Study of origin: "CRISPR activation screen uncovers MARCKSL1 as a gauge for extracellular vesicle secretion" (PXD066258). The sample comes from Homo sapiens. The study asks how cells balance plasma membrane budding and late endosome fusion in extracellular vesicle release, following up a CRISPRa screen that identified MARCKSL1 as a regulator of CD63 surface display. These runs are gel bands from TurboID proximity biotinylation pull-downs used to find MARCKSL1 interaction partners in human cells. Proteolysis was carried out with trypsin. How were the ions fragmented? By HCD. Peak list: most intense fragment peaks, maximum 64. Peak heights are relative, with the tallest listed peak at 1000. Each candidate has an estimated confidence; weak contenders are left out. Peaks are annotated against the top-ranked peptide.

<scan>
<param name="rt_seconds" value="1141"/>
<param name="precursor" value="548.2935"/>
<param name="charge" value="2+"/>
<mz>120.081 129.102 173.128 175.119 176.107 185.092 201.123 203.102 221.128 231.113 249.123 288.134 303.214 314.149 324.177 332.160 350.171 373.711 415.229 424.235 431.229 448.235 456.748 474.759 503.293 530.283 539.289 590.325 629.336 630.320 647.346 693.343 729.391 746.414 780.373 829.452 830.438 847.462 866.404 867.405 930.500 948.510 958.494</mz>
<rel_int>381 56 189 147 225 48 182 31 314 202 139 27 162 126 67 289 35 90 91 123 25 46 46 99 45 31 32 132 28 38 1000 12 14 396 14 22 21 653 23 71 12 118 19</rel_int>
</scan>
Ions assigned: immonium F at 120.08; TV-28 internal at 173.13; y1 at 175.12; TT-18 internal at 185.09; TV internal at 201.12; TT internal at 203.10; a2 at 221.13; b2-18 at 231.11; b2 at 249.12; y2 at 303.21; y6^2 at 324.18; b3-18 at 332.16; b3 at 350.17; y7^2 at 373.71; y3-17 at 415.23; y8^2 at 424.24; b4-18 at 431.23; y9^2 at 474.76; y4 at 503.29; precursor-18^2 at 539.29; y5 at 590.33; y6-18 at 629.34; y6-17 at 630.32; y6 at 647.35; y7-17 at 729.39; y7 at 746.41; y8-18 at 829.45; y8-17 at 830.44; y8 at 847.46; y9-18 at 930.50; y9 at 948.51
Peptide candidates: {"FTTVGSAEKR": 0.99}
Mods: none
Elemental formula: C47H78N14O16
Calculated mass: 1094.5720 Da
Matched intensity: 88%
Organism: Homo sapiens
Observed mass: 1094.572 Da
Cleavage: one end was not made by the enzyme
Order not fixed by the main ion series: A7-E8